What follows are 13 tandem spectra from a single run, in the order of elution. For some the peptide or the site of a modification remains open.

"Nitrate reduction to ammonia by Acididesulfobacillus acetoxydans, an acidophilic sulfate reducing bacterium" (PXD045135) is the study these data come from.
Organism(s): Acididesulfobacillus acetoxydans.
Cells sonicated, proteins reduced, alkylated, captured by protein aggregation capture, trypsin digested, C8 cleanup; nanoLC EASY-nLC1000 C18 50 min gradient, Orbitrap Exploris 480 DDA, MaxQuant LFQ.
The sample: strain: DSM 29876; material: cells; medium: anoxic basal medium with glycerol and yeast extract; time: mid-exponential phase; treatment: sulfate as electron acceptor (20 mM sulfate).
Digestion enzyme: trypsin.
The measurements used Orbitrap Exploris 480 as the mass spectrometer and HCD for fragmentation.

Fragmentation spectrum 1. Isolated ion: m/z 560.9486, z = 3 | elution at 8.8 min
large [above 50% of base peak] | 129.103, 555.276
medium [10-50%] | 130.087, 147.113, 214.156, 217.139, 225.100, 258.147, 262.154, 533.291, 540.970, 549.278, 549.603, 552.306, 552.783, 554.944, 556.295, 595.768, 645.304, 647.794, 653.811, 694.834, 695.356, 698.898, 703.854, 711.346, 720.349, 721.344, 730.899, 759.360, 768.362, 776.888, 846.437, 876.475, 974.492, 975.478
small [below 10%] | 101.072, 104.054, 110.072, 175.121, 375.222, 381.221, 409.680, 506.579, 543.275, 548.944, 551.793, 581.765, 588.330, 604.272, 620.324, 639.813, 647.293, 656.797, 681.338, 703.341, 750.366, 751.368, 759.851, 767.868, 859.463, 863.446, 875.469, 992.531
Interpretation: QIANNAGKEGSVVVEK, carrying a calcium ion in place of two protons (+37.947 Da) at an undetermined site (40%)
Identified fragments: 147.113 (y1) | 375.222 (y3) | 720.349 (y14++) | 776.888 (y15++) | 604.272 (b12++) | 653.811 (b13++) | 703.341 (b14++) | 767.868 (b15++) | 129.103 (y1-H2O) | 130.087 (y1-NH3) | 258.147 (y2-H2O) | 711.346 (y14-H2O++) | 768.362 (y15-NH3++) | 595.768 (b12-NH3++) | 645.304 (b13-NH3++) | 694.834 (b14-NH3++) | 759.360 (b15-NH3++) | 101.072 (a1) | 214.156 (a2) | 554.944 (precursor-H2O+++) | 555.276 (precursor-NH3+++)

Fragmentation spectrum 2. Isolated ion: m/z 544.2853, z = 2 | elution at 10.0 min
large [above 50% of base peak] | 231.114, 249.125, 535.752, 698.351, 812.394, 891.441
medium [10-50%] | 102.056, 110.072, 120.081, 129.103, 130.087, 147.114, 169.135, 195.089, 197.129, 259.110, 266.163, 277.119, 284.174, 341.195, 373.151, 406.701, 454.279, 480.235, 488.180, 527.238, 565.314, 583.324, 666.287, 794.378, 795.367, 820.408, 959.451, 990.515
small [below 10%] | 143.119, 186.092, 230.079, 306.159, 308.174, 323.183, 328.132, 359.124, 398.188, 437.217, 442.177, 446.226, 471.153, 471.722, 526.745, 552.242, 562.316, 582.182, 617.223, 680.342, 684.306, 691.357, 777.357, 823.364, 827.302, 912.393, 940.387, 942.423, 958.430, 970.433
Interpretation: PVAEEMGKAR (85%)
Monoisotopic mass: 1086.5492 Da | Termini: one end was not made by the enzyme
Identified fragments: 562.316 (y5) | 691.357 (y6) | 820.408 (y7) | 891.441 (y8) | 446.226 (y8++) | 990.515 (y9) | 197.129 (b2) | 437.217 (y8-H2O++) | 169.135 (a2) | 102.056 (imm E)

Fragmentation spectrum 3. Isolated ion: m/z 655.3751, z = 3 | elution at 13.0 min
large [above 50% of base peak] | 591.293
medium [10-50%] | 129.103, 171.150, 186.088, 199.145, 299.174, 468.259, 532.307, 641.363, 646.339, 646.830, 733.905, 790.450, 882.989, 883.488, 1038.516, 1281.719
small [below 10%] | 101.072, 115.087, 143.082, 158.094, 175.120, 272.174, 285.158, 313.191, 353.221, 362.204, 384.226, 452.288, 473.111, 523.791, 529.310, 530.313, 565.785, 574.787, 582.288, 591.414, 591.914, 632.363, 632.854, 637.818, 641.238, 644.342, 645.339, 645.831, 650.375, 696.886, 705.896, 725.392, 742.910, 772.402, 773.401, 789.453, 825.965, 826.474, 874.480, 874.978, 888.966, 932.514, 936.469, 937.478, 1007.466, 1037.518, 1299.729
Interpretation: VVNALGQ(-nh3)PIDGKGEIKTNK (35%)
Identified fragments: 362.204 (y3) | 789.453 (y7) | 1299.729 (y12) | 650.375 (y12++) | 705.896 (y13++) | 826.474 (y16++) | 883.488 (y17++) | 199.145 (b2) | 313.191 (b3) | 384.226 (b4) | 129.103 (y1-H2O) | 1281.719 (y12-H2O) | 641.363 (y12-H2O++) | 696.886 (y13-H2O++) | 725.392 (y14-H2O++) | 874.480 (y17-H2O++) | 874.978 (y17-NH3++) | 171.150 (a2) | 285.158 (internal VNA) | 299.174 (internal NAL)

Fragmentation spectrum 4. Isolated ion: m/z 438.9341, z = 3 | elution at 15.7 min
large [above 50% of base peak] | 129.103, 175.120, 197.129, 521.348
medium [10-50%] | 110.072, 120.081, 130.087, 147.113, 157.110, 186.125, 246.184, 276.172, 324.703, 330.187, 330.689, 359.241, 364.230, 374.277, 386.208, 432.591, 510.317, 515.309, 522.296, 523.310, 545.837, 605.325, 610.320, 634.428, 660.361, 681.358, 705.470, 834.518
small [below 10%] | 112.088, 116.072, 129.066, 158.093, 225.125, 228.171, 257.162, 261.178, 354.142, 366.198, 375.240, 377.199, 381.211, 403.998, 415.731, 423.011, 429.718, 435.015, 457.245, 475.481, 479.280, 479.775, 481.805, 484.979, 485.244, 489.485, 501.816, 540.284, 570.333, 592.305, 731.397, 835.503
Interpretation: (pyro)-ELAGKEALFKVK (75%)
Identified fragments: 147.113 (y1) | 246.184 (y2) | 374.277 (y3) | 521.348 (y4) | 261.178 (y4++) | 634.428 (y5) | 705.470 (y6) | 834.518 (y7) | 481.805 (y8++) | 510.317 (y9++) | 545.837 (y10++) | 364.230 (y10+++) | 225.125 (b2) | 610.320 (b6) | 681.358 (b7) | 129.103 (y1-H2O) | 130.087 (y1-NH3) | 228.171 (y2-H2O) | 592.305 (b6-H2O) | 197.129 (a2) | 257.162 (internal AGK) | 375.240 (internal FKV) | 120.081 (imm F)

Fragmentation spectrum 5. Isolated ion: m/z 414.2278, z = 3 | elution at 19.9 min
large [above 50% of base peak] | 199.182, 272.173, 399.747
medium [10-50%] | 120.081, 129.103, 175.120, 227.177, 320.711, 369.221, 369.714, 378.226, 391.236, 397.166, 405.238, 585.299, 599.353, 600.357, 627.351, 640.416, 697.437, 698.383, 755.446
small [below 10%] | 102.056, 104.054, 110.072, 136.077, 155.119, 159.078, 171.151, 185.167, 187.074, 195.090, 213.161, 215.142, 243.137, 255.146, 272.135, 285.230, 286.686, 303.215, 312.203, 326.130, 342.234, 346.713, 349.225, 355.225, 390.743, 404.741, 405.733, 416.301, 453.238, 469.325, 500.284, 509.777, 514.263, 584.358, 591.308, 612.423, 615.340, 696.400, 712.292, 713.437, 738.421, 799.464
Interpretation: HGMAFQ(-nh3)GLLKR (40%)
Identified fragments: 175.120 (y1) | 303.215 (y2) | 416.301 (y3) | 697.437 (y6) | 349.225 (y6++) | 195.090 (b2) | 326.130 (b3) | 397.166 (b4) | 712.292 (b7) | 104.054 (imm M) | 110.072 (imm H) | 120.081 (imm F)

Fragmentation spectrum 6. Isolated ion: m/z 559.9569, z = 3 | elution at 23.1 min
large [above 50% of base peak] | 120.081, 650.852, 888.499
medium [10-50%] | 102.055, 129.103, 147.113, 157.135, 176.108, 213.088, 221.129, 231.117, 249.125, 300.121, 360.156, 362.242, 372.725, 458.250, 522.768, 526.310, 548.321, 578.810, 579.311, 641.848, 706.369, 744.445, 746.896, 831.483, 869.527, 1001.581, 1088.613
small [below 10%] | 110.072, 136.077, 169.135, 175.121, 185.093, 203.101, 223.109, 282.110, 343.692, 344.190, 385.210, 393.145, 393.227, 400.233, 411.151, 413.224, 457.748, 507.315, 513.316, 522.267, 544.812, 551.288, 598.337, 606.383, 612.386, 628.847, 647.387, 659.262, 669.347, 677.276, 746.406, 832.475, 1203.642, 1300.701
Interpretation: FTEPDSLGSPVWSKK (99%)
Monoisotopic mass: 1676.8410 Da | Termini: one end was not made by the enzyme
Identified fragments: 147.113 (y1) | 362.242 (y3) | 548.321 (y4) | 647.387 (y5) | 744.445 (y6) | 372.725 (y6++) | 831.483 (y7) | 888.499 (y8) | 1001.581 (y9) | 1088.613 (y10) | 544.812 (y10++) | 1203.642 (y11) | 1300.701 (y12) | 650.852 (y12++) | 249.125 (b2) | 677.276 (b6) | 129.103 (y1-H2O) | 641.848 (y12-H2O++) | 706.369 (y13-H2O++) | 231.117 (b2-H2O) | 360.156 (b3-H2O) | 659.262 (b6-H2O) | 221.129 (a2) | 185.093 (internal SP) | 213.088 (internal PD) | 282.110 (internal PDS-H2O) | 300.121 (internal PDS) | 598.337 (internal PVWSK) | 102.055 (imm E) | 120.081 (imm F)

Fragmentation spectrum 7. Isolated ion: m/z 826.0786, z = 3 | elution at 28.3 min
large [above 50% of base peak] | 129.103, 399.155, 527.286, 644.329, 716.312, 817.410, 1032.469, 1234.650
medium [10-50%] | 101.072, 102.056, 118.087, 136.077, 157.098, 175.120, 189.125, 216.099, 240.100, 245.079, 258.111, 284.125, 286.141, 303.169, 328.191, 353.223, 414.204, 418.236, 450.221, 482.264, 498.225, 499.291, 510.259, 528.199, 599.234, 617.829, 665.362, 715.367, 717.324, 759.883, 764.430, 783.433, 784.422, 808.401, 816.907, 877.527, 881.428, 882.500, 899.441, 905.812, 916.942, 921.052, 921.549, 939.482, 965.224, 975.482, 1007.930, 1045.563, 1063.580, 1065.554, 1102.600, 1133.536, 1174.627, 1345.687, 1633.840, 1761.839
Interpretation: VDLVAREVYGADGVDW(ox)APEAEAK (40%)
Identified fragments: 418.236 (y4) | 644.329 (y6) | 715.367 (y7) | 1032.469 (y9) | 716.312 (y14++) | 328.191 (b3) | 783.433 (b7) | 882.500 (b8) | 1045.563 (b9) | 1102.600 (b10) | 1345.687 (b13) | 1761.839 (b16) | 881.428 (b16++) | 916.942 (b17++) | 129.103 (y1-H2O) | 899.441 (y8-H2O) | 450.221 (y8-H2O++) | 498.225 (internal PEAEA) | 102.056 (imm E) | 136.077 (imm Y)

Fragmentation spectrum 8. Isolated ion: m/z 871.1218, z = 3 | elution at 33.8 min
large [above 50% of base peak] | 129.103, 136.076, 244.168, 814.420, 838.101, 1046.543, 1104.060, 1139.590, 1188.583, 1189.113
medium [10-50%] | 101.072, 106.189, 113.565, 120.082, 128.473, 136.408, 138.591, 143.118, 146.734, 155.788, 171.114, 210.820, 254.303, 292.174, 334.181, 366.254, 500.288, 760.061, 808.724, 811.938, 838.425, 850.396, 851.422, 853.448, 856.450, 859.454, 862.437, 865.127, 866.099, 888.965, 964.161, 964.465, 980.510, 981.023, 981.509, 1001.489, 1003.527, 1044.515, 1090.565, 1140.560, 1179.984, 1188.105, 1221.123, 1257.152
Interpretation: VAYADMSN(deam)HSRQPLQWLLANAPK (45%); or VAYADMSNHSRQPLQ(deam)WLLANAPK (25%); or VAYADMSNHSRQ(deam)PLQWLLANAPK (15%)
The peaks do not settle the modification site.
Identified fragments for the first candidate: 244.168 (y2) | 500.288 (y5) | 981.023 (y17++) | 1046.543 (y18++) | 1104.060 (y19++) | 1139.590 (y20++) | 760.061 (y20+++) | 1221.123 (y21++) | 171.114 (b2) | 334.181 (b3) | 850.396 (b15++) | 129.103 (y1-H2O) | 1140.560 (b20-NH3++) | 143.118 (a2) | 865.127 (precursor-H2O+++) | 101.072 (imm Q) | 136.076 (imm Y)

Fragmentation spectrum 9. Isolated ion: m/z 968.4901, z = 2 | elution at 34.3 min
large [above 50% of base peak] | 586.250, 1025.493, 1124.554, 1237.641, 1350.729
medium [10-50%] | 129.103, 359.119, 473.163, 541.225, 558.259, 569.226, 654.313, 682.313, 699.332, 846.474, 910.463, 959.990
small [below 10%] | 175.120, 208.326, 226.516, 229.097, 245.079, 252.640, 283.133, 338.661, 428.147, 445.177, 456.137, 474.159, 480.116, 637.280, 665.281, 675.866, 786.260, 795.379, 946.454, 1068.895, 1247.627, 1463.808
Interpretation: DENNLLIVDNFMNKTR (99%)
Monoisotopic mass: 1934.9520 Da | Termini: one end was not made by the enzyme
Identified fragments: 175.120 (y1) | 910.463 (y7) | 1025.493 (y8) | 1124.554 (y9) | 1237.641 (y10) | 1350.729 (y11) | 675.866 (y11++) | 1463.808 (y12) | 245.079 (b2) | 359.119 (b3) | 473.163 (b4) | 586.250 (b5) | 699.332 (b6) | 456.137 (b4-NH3) | 569.226 (b5-NH3) | 682.313 (b6-NH3) | 795.379 (b7-NH3)

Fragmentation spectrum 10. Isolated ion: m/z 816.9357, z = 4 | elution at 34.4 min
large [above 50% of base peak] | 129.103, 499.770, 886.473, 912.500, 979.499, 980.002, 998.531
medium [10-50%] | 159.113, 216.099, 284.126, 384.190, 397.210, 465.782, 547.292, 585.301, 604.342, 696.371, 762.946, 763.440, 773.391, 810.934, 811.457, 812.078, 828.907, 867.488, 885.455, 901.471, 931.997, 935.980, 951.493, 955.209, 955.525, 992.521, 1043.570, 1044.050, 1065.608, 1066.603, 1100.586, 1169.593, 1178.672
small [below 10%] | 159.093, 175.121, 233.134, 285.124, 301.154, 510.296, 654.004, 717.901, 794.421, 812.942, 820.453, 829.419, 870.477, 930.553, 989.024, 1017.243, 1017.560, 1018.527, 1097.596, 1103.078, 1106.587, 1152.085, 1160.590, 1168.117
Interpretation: SQSVKPPELVIKPVQN(deam)DMEVDIPEFLRR (50%); or SQSVKPPELVIKPVQ(deam)NDMEVDIPEFLRR (25%)
The peaks do not settle the modification site.
Identified fragments for the first candidate: 175.121 (y1) | 930.553 (y7) | 465.782 (y7++) | 980.002 (y16++) | 1044.050 (y17++) | 696.371 (y17+++) | 1100.586 (y18++) | 912.500 (y23+++) | 955.209 (y24+++) | 1017.243 (y26+++) | 216.099 (b2) | 1065.608 (b10) | 1178.672 (b11) | 1168.117 (b21++) | 285.124 (b3-H2O) | 384.190 (b4-H2O) | 1066.603 (b10 13C)

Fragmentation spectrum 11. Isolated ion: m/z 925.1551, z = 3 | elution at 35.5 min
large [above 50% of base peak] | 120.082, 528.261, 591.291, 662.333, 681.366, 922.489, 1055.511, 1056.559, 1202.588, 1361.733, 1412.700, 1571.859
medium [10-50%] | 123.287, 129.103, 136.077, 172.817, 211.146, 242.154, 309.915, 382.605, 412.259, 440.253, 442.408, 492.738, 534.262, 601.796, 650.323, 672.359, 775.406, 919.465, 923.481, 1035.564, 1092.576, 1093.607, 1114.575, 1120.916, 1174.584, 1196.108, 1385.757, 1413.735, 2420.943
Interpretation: TRPDLEGSQAFPLPATGIFLAGGTNSR (90%)
Monoisotopic mass: 2772.4195 Da | Termini: one end was not made by the enzyme
Identified fragments: 534.262 (y5) | 591.291 (y6) | 662.333 (y7) | 775.406 (y8) | 922.489 (y9) | 1035.564 (y10) | 1092.576 (y11) | 1361.733 (y14) | 681.366 (y14++) | 1571.859 (y16) | 492.738 (b9++) | 1055.511 (b10) | 528.261 (b10++) | 1202.588 (b11) | 601.796 (b11++) | 650.323 (b12++) | 1412.700 (b13) | 1056.559 (b20++) | 672.359 (y14-H2O++) | 1174.584 (a11) | 919.465 (precursor-NH3+++) | 211.146 (internal PL) | 440.253 (internal PATGI) | 120.082 (imm F)

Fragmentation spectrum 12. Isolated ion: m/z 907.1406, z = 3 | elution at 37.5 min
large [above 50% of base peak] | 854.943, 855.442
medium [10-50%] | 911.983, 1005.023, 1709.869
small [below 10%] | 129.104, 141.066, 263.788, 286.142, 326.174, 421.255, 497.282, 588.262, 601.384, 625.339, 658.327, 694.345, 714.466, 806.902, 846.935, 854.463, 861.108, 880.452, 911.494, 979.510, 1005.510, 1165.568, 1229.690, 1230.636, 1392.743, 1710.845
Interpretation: GTNPDLIWLPGYYN(deam)DDGLIVKQAR (75%)
Identified fragments: 601.384 (y5) | 714.466 (y6) | 1392.743 (y12) | 806.902 (y14++) | 1709.869 (y15) | 855.442 (y15++) | 911.983 (y16++) | 1005.023 (y17++) | 846.935 (y15-NH3++) | 141.066 (b2-H2O) | 694.345 (b7-NH3) | 286.142 (internal DGL) | 326.174 (internal PDL) | 625.339 (internal PDLIW)

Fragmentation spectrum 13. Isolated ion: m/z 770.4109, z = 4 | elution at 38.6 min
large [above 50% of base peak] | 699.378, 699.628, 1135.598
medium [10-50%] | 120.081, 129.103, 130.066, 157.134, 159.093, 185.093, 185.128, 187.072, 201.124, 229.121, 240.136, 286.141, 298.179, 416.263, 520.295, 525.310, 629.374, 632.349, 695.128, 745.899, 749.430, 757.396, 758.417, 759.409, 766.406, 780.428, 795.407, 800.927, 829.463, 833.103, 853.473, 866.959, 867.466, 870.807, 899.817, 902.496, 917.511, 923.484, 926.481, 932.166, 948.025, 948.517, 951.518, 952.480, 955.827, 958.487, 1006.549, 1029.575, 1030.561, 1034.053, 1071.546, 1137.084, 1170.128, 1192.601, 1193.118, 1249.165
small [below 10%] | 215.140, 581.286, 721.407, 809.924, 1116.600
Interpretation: unknown